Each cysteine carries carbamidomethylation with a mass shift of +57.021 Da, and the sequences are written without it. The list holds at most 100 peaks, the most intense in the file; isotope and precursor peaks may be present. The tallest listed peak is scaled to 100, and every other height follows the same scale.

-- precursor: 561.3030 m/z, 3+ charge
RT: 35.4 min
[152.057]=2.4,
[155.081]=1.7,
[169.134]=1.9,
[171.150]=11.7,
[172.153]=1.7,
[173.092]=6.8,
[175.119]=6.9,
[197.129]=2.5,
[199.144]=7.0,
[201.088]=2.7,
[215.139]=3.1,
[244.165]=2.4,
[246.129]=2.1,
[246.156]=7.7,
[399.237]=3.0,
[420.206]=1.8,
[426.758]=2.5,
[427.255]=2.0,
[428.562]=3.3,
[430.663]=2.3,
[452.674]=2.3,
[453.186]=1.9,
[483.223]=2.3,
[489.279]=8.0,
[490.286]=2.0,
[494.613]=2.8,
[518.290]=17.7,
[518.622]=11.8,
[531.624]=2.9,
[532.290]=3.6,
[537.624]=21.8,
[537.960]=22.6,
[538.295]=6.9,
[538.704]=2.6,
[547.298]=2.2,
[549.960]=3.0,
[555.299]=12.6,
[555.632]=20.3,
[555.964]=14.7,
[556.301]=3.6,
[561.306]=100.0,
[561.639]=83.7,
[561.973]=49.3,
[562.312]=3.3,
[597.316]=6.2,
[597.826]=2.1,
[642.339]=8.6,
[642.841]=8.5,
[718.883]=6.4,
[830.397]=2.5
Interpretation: ELRPVTRPEDKDRA
Chance of being right: 0.90
Competing matches: -
Modifications: none | Chemical formula: C70H120N24O24 | Intensity explained: 74% | Bond coverage: 5 of 13 | Protein's organism: Ruegeria pomeroyi | Order not shown by the fragments: L2-R3, P4-R7, P8-D10, K11-D12, R13-A14
Peak assignments: 561.306 (prec+++); 561.639 (prec+++ M+1); 561.973 (prec+++ M+2); 555.632 (prec-NH3+++); 518.290 (y13+++); 555.964 (prec-NH3+++ M+1); 555.299 (prec-H2O+++); 518.622 (y13+++ M+1); 642.339 (y11++); 642.841 (y11++ M+1); 489.279 (y4); 246.156 (y2); 718.883 (b12++); 597.316 (b10++); 556.301 (prec-NH3+++ M+2); 562.312 (prec+++ M+3); 428.562 (y11+++); 215.139 (a2); 399.237 (b3); 830.397 (y7); 426.758 (b7++); 490.286 (y4 M+1)

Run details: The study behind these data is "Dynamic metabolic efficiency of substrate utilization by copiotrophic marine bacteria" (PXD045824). Species listed for the study: Alteromonas macleodii and Ruegeria pomeroyi DSS-3. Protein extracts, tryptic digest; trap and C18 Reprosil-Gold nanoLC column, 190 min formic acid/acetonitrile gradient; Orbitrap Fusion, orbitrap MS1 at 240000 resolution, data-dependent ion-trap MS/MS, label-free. Conditions of this sample: strain: DSS-3; material: cells; medium: acetate. Protein cleavage by trypsin. MS used: Orbitrap Fusion.